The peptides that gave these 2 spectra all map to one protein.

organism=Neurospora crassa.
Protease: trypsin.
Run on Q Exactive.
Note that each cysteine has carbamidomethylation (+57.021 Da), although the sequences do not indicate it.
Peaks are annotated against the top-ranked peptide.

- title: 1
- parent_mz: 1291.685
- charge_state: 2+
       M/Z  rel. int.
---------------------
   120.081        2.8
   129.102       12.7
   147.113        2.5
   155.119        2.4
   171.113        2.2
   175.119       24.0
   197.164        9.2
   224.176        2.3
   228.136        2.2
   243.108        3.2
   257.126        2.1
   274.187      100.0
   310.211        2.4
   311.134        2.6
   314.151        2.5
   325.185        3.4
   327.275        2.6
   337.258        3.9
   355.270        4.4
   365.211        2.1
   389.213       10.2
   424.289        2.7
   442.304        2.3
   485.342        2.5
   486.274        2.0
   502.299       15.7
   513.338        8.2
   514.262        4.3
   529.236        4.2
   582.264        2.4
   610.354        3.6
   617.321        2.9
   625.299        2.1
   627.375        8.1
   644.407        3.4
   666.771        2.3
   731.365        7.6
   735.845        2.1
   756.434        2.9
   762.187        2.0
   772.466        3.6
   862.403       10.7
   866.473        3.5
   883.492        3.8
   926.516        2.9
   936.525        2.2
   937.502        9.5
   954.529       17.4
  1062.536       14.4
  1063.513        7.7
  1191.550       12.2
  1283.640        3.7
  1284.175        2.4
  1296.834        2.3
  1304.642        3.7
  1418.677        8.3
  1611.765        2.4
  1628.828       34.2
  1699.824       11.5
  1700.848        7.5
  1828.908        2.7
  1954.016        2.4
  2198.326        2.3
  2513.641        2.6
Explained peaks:
m/z 175.119: y1 +R
m/z 274.187: y2 +V
m/z 389.213: y3 +D
m/z 502.299: y4 +I
m/z 617.321: y5 +D
m/z 731.365: y6 +N
m/z 862.403: y7 +M
m/z 1062.536: y9 +SL
m/z 1191.550: y10 +E
m/z 1304.642: y11 +I
m/z 1418.677: y12 +N
m/z 1628.828: y14 +PL
m/z 355.270: b3 +KIL
m/z 442.304: b4 +S
m/z 513.338: b5 +A
m/z 627.375: b6 +N
m/z 883.492: b8 +QQ
m/z 954.529: b9 +A
m/z 926.516: b17²⁺
m/z 224.176: b2-H2O
m/z 337.258: b3-H2O
m/z 424.289: b4-H2O
m/z 610.354: b6-NH3
m/z 866.473: b8-NH3
m/z 936.525: b9-H2O
m/z 937.502: b9-NH3
m/z 327.275: a3
m/z 485.342: a5
m/z 243.108: int NQ
m/z 257.126: int QQ
m/z 325.185: int PLN
Matches:
1) KILSANQQAPLNIESLMNDIDVR | near certain, 99%

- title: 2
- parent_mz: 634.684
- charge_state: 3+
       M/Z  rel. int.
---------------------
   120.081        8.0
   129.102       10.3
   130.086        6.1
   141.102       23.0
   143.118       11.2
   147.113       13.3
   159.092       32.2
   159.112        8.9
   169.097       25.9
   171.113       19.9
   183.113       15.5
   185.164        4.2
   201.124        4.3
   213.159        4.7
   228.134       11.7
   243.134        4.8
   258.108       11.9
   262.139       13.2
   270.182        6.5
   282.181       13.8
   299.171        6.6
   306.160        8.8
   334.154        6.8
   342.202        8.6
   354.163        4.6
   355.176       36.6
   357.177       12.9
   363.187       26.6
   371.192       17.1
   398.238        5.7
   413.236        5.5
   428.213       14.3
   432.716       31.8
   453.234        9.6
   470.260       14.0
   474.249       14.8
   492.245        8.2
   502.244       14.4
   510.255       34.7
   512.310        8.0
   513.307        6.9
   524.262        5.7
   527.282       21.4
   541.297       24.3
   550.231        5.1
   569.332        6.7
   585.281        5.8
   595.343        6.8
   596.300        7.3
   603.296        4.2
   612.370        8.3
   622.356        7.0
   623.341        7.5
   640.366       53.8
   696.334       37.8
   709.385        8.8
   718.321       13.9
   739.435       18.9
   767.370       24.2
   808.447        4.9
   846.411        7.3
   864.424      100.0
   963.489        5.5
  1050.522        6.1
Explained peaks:
m/z 147.113: y1 +K
m/z 262.139: y2 +D
m/z 363.187: y3 +T
m/z 510.255: y4 +F
m/z 696.334: y5 +W
m/z 767.370: y6 +A
m/z 864.424: y7 +P
m/z 432.716: y7²⁺
m/z 963.489: y8 +V
m/z 1050.522: y9 +S
m/z 171.113: b2 +VA
m/z 270.182: b3 +V
m/z 398.238: b4 +Q
m/z 527.282: b5 +E
m/z 640.366: b6 +L
m/z 739.435: b7 +V
m/z 129.102: y1-H2O
m/z 130.086: y1-NH3
m/z 492.245: y4-H2O
m/z 846.411: y7-H2O
m/z 622.356: b6-H2O
m/z 623.341: b6-NH3
m/z 143.118: a2
m/z 612.370: a6
m/z 141.102: int PA-CO
m/z 169.097: int PA
m/z 183.113: int LS-H2O
m/z 185.164: int LV-CO
m/z 201.124: int LS
m/z 213.159: int LV
m/z 228.134: int VQ
m/z 243.134: int EL
m/z 258.108: int QE
m/z 299.171: int AVQ
m/z 306.160: int WF-CO
m/z 334.154: int WF
m/z 342.202: int ELV
m/z 355.176: int PAW
m/z 357.177: int VQE
m/z 371.192: int QEL
m/z 428.213: int AVQE
m/z 470.260: int VQEL
m/z 502.244: int PAWF
m/z 550.231: int WFTD
m/z 603.296: int PAWFT
m/z 718.321: int PAWFTD
m/z 120.081: immonium F
m/z 159.092: immonium W
Matches:
1) VAVQELVLSVPAWFTDK | near certain, 99%

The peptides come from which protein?
Heat shock protein hsp88 (hsp88, O74225).

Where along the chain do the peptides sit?
VAVQELVLSVPAWFTDK (134-150), KILSANQQAPLNIESLMNDIDVR (274-296).

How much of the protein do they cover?
Coverage = 40/707 residues = 6%.